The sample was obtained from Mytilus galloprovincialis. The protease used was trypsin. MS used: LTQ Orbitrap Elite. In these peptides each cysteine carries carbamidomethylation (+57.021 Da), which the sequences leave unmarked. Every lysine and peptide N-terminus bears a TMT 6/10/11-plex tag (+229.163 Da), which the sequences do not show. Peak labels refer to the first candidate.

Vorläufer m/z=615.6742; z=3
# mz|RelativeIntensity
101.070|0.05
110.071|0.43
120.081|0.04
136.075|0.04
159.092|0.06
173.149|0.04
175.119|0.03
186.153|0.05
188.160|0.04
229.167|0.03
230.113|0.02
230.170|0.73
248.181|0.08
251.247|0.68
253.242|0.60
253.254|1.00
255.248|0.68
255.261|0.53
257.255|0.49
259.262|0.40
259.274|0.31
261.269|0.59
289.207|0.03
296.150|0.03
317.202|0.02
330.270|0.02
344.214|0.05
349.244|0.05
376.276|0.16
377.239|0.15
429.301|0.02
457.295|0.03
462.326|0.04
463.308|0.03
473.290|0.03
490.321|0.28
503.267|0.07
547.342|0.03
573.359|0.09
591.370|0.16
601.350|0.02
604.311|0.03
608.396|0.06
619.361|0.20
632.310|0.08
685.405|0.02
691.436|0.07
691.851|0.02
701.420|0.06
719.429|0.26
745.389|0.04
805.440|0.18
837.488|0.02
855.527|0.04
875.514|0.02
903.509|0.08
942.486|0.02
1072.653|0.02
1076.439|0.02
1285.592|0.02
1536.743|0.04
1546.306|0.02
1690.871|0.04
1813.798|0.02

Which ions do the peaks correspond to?
imm(Q) at 101.070; imm(H) at 110.071; imm(F) at 120.081; imm(W) at 159.092; cleaved tag at 230.170; a1 at 349.244; y1 at 376.276; b1 at 377.239; a2 at 462.326; y2-NH3 at 473.290; b2 at 490.321; b3-H2O at 573.359; b3 at 591.370; y3-H2O at 601.350; y3 at 619.361; a4 at 691.436; b4-H2O at 701.420; b4 at 719.429; y4 at 805.440; a6 at 875.514; b6 at 903.509

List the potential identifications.
FITQPSHWENK, confident, 99%

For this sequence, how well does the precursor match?
The calculated m/z is 615.6735, so the error is +1.1 ppm.

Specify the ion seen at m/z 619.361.
The ion at m/z 619.361 is y3, corresponding to the last 3 residues (ENK), charge 1+.